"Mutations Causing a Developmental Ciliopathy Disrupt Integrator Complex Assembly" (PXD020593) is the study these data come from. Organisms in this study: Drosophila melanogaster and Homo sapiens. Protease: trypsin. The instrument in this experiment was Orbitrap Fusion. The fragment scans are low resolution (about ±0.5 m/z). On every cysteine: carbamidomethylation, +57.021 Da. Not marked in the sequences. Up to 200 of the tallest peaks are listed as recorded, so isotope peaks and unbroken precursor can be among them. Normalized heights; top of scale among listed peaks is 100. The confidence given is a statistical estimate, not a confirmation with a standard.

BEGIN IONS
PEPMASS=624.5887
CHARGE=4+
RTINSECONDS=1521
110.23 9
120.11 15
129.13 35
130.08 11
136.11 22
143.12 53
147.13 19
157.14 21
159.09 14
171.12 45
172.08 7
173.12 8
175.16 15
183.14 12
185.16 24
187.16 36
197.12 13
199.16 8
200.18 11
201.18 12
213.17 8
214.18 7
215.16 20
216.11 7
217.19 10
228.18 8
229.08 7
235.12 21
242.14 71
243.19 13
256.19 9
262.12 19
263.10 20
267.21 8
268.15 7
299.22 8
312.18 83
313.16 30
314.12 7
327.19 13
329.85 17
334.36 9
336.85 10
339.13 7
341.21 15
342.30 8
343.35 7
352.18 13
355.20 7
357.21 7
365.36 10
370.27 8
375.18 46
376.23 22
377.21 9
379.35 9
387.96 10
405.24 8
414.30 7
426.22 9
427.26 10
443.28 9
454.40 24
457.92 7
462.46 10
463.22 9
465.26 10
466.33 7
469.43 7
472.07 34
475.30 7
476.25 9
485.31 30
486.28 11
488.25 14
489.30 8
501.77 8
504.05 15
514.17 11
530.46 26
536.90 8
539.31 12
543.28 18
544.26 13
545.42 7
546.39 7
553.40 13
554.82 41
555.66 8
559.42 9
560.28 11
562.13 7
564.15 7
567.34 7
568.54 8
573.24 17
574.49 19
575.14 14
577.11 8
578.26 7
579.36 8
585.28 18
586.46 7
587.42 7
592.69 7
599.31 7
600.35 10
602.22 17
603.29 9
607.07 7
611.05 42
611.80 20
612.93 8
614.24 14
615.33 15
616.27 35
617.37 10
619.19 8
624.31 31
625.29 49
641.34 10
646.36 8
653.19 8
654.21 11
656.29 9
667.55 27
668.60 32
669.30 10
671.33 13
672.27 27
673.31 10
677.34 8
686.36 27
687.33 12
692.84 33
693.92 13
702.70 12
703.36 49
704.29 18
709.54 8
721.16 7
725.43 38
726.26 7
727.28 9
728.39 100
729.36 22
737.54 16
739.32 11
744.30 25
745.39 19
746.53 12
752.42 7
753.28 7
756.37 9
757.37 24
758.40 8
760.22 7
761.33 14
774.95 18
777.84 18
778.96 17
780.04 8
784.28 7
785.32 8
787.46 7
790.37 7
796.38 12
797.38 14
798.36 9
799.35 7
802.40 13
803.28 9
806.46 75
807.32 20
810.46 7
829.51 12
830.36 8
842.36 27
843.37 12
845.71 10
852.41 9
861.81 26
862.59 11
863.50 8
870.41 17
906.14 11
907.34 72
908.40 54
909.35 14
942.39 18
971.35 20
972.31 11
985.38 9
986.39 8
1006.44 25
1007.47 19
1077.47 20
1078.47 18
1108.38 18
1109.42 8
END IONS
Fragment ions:
- y1-H2O, 129.13
- imm Y, 136.11
- y1, 147.13
- a2, 187.16
- b2, 215.16
- b3, 352.18
- y3-H2O, 357.21
- y3, 375.18
- b4, 465.26
- b8++, 472.07
- y4, 488.25
- y5, 602.22
- y5 iso1, 603.29
- b10++, 611.05
- b11++, 667.55
- y6, 703.36
- y6 iso1, 704.29
- b7-H2O, 787.46
- y7, 802.40
Possible sequences:
* LTHLILNHYDLASTTVTNIPMK - 99%
PTMs: none
Molecular formula: C112H183N29O33S
Precursor mass error: +0.1 ppm
Share of listed intensity explained: 13%
Backbone bonds with an ion: 12 of 21
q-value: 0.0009
Protein: Protein asunder (Asun, Q9VEX5)
Residues: 258-279
Taxon: Drosophila melanogaster
Precursor neutral mass: 2494.326 Da